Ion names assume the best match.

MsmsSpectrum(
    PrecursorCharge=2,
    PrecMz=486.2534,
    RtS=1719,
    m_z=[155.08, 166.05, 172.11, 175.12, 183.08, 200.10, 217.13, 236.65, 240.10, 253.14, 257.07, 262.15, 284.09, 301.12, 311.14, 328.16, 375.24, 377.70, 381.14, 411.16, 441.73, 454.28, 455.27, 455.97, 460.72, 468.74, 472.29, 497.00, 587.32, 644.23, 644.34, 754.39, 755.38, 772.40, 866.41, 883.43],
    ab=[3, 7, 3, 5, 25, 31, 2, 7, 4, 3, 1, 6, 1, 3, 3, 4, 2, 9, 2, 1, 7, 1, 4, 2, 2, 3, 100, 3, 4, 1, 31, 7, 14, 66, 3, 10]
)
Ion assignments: 175.12 [y_1 +R]; 262.15 [y_2 +S]; 375.24 [y_3 +L]; 472.29 [y_4 +P]; 236.65 [y_4++]; 587.32 [y_5 +D]; 644.34 [y_6 +G]; 772.40 [y_7 +Q]; 200.10 [b_2 +AQ]; 328.16 [b_3 +Q]; 454.28 [y_4-H2O]; 455.27 [y_4-NH3]; 754.39 [y_7-H2O]; 755.38 [y_7-NH3]; 377.70 [y_7-H2O++]; 883.43 [y_8-NH3]; 441.73 [y_8-H2O++]; 183.08 [b_2-NH3]; 311.14 [b_3-NH3]; 172.11 [a_2]; 301.12 [int QGD]
Sequence: AQQGDPLSR
Probability correct: 0.99
Modifications: none
Theoretical neutral mass: 970.4832 Da
Precursor mass error: +9.3 ppm
Explained intensity: 90%
Protein match: N-acetyl-D-glucosamine kinase (NAGK, Q9UJ70)
Protein positions: 224-232
Order taken from the database: A1-Q2

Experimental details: Organism(s): Homo sapiens. Fragmentation was carried out by HCD.